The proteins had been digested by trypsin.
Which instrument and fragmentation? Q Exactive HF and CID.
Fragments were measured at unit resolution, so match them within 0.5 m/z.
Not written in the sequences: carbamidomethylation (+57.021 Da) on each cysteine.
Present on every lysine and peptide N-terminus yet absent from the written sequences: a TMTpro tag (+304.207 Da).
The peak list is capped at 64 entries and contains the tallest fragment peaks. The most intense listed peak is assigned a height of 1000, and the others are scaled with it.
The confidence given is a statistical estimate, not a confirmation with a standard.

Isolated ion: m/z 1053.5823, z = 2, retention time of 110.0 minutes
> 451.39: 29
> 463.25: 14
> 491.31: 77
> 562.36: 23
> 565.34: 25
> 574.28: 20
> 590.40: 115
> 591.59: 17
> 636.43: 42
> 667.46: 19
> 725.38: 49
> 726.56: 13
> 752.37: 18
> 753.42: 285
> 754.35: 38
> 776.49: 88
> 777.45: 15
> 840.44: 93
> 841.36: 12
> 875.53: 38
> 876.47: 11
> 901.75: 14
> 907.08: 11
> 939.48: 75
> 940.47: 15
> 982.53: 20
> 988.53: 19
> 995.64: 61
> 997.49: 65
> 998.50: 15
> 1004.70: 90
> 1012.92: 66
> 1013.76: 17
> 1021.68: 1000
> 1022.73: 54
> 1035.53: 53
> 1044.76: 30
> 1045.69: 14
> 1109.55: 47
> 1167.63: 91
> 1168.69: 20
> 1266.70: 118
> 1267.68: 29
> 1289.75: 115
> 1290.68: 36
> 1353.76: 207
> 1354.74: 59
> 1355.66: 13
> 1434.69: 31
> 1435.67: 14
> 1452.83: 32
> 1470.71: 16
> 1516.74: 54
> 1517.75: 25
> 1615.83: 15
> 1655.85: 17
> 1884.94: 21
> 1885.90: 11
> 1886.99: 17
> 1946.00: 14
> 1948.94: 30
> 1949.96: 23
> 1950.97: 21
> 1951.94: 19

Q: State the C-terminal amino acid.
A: The residue is lysine (K).

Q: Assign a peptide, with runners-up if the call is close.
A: {"GEVYPFGIVGM(+15.99)ANK": "99%"}

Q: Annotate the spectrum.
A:
451.39 → y1
565.34 → y2
636.43 → y3
840.44 → y5
939.48 → y6
1109.55 → y8
1353.76 → y10
1516.74 → y11
491.31 → b2
590.40 → b3
753.42 → b4
997.49 → b6
1167.63 → b8
1266.70 → b9
1470.71 → b11
1655.85 → b13
1035.53 → y7-NH3
1452.83 → b11-H2O
463.25 → a2
562.36 → a3
725.38 → a4
1044.76 → parent-H2O^2
591.59 → b3 iso1
754.35 → b4 iso1
841.36 → y5 iso1
940.47 → y6 iso1
998.50 → b6 iso1
1168.69 → b8 iso1
1267.68 → b9 iso1
1354.74 → y10 iso1
1517.75 → y11 iso1

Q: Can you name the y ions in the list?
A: y1, y2, y3, y5, y6, y8, y10 and y11.